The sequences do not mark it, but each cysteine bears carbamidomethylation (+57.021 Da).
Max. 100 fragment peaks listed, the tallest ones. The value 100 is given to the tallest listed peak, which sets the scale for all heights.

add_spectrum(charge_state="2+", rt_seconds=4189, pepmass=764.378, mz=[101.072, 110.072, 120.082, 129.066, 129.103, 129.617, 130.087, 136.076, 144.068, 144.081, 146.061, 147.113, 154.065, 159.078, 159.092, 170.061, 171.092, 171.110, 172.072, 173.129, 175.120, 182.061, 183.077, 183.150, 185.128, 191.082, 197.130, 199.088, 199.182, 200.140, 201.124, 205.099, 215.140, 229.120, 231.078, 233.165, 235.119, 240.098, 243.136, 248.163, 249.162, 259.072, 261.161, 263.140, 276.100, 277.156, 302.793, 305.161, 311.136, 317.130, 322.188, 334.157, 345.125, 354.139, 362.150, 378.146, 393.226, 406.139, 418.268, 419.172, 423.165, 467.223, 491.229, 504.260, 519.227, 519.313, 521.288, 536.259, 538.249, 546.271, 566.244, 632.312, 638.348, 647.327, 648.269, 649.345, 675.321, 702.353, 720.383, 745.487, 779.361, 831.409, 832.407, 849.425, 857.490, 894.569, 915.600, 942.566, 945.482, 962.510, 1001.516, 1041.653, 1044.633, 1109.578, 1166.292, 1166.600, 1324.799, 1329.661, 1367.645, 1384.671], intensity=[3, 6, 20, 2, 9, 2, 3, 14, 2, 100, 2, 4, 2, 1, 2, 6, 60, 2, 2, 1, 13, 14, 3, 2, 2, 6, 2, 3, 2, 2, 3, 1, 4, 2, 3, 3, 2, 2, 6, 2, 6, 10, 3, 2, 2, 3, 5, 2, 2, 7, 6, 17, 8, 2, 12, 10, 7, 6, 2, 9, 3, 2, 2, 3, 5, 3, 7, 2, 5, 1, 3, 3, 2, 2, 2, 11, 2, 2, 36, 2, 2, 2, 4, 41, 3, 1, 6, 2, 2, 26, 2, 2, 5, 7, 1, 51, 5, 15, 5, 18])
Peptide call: (+27.99)-WFGFLEAQQAFR, probability 85%; or other, probability 15%
Elemental formula: C74H98N18O18
Monoisotopic mass: 1526.7306 Da
Matched intensity: 39%
Bond coverage: 10 of 11
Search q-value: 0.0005
Protein: Bifunctional glutamate/proline--tRNA ligase (Eprs1, Q8CGC7)
Organism: Mus musculus
Measured neutral mass: 1526.741 Da
Order not fixed by the main ion series: W1-F2
Annotation:
y1 175.120
y2 322.188
y3 393.226
y4 521.288
y5 649.345
y6 720.383
y7 849.425
y8 962.510
y9 1109.578
y10 1166.600
b2 362.150
b3 419.172
b4 566.244
y2-NH3 305.161
y4-NH3 504.260
y5-NH3 632.312
y7-H2O 831.409
y7-NH3 832.407
y8-NH3 945.482
a2 334.157
a4 538.249
imm(Q) 101.072
imm(F) 120.082
imm(W) 159.092

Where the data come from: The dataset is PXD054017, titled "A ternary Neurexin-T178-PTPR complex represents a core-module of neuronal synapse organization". Species listed for the study: Mus musculus and Rattus norvegicus. The enzyme used for digestion was trypsin. For these spectra the fragmentation method was HCD.